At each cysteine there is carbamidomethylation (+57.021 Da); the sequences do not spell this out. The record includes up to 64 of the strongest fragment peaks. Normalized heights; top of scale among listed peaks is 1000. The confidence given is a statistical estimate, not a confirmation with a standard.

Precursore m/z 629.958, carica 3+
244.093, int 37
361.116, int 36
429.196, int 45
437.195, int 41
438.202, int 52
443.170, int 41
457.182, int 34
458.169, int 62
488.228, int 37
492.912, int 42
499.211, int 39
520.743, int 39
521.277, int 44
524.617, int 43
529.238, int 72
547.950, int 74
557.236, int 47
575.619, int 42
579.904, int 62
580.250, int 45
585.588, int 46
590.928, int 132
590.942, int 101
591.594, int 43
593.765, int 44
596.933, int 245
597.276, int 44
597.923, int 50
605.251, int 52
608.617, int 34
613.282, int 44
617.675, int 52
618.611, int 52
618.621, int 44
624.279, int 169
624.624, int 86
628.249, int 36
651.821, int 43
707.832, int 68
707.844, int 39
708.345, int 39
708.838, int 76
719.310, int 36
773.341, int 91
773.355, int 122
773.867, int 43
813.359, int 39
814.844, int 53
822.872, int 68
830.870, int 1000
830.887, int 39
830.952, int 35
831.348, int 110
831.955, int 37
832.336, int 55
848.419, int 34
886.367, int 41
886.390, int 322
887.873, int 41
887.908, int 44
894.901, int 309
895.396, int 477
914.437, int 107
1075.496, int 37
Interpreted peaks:
y4	521.277
y7 +TEY	914.437
y11 2+	707.832
y12 2+ +M	773.355
y13 2+ +D	830.870
y14 2+ +Q	894.901
y14 3+	596.933
b7 2+	437.195
b9 +TT	1075.496
y14-NH3 2+	886.390
b4-NH3	457.182
b9-H2O 2+	529.238
b10-H2O 2+	593.765
prec-NH3 3+	624.279
int. QD	244.093
int. DMN	361.116
y14 2+ iso1	895.396
Best match: VQDMNRETTEYCLTK
Estimated probability: 99%
Close rivals: none
Modified residues: only the fixed ones | Chemical formula: C77H126N22O29S2 | Calculated monoisotopic mass: 1886.8502 Da | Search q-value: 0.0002 | Observed mass: 1886.852 Da

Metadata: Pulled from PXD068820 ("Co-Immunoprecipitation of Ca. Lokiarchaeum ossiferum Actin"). The sample comes from Candidatus Lokiarchaeum ossiferum. Conditions of this sample: material: formaldehyde-crosslinked cell lysate; treatment: IgG beads (control); extract: immunoprecipitation, on-bead digest. Proteolysis was carried out with trypsin. Run on timsTOF HT.